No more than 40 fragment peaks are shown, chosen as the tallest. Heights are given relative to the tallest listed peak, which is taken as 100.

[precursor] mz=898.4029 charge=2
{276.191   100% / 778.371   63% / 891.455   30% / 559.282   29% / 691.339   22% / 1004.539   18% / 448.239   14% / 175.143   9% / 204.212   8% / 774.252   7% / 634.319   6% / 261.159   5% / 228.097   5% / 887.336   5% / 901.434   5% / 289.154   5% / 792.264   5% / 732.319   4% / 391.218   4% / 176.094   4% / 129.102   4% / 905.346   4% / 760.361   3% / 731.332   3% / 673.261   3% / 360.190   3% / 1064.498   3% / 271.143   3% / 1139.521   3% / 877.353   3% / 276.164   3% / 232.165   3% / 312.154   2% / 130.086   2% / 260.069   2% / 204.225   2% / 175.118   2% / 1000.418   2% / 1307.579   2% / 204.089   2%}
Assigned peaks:
175.118	y1
276.164	y2
559.282	y5
731.332	y7
901.434	y9
1064.498	y10
1307.579	y12
289.154	b2
360.190	b3
732.319	b6
271.143	b2-H2O
261.159	a2
Interpretation: [Acetyl]-VFAENEYGIGDPGETR (prob. 0.90)
Calculated mass: 1794.8061 Da; Error: -8.2 ppm; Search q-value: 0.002; Source protein: Titin (Ttn, A2ASS6); Species: Mus musculus; Precursor neutral mass: 1794.791 Da

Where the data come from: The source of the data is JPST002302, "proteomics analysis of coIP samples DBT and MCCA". Biological source: Mus musculus. Conditions of this sample: genotype: wild type; treatment: anti-MCCA antibody pull-down. The proteins underwent trypsin digestion. Precursors were fragmented using HCD; instrument: Q Exactive.